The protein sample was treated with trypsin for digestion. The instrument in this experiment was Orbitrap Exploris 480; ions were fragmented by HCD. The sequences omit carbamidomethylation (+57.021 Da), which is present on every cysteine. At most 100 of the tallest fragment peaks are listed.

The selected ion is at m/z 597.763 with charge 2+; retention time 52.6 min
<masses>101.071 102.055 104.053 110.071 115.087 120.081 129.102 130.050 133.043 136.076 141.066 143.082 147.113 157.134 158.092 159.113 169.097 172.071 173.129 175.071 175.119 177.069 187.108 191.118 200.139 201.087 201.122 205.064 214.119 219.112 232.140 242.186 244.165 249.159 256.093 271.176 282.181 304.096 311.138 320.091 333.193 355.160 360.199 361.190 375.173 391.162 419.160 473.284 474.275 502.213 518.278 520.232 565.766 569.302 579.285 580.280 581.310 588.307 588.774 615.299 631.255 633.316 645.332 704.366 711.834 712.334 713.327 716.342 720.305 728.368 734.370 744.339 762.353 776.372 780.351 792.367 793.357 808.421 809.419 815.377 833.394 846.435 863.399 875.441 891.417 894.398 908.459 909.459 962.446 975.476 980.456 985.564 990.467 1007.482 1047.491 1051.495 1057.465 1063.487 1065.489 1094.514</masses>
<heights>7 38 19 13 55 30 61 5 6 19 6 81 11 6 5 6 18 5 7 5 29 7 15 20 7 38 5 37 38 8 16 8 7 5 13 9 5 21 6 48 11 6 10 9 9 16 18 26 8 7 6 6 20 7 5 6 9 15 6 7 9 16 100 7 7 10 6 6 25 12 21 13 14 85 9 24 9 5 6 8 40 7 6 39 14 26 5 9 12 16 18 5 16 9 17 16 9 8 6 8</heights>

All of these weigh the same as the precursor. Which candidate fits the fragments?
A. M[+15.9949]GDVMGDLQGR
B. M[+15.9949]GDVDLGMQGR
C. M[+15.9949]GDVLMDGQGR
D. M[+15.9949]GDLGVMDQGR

Result: A, M[+15.9949]GDVMGDLQGR.

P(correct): 99%
Identified fragments:
| m/z | ion |
|---|---|
| 101.07 | immonium Q |
| 104.05 | immonium M |
| 141.07 | b2-CH4SO |
| 158.09 | y1-NH3 |
| 175.12 | y1 |
| 177.07 | a2 |
| 205.06 | b2 |
| 232.14 | y2 |
| 256.09 | b3-CH4SO |
| 304.10 | int(MGD) |
| 320.09 | b3 |
| 355.16 | b4-CH4SO |
| 360.20 | y3 |
| 391.16 | a4 |
| 419.16 | b4 |
| 473.28 | y4 |
| 565.77 | precursor-CH4SO 2+ |
| 588.31 | y5 |
| 645.33 | y6 |
| 776.37 | y7 |
| 875.44 | y8 |
| 990.47 | y9 |
| 1047.49 | y10 |
Further peaks fit a co-eluting peptide: AAAFIKEDEEA, charge 2, m/z 597.29; its peaks: b2 143.08, b3 214.12, y6 720.31, y7 833.39, b8 846.44, b9 975.48, y8 980.46, y9 1051.50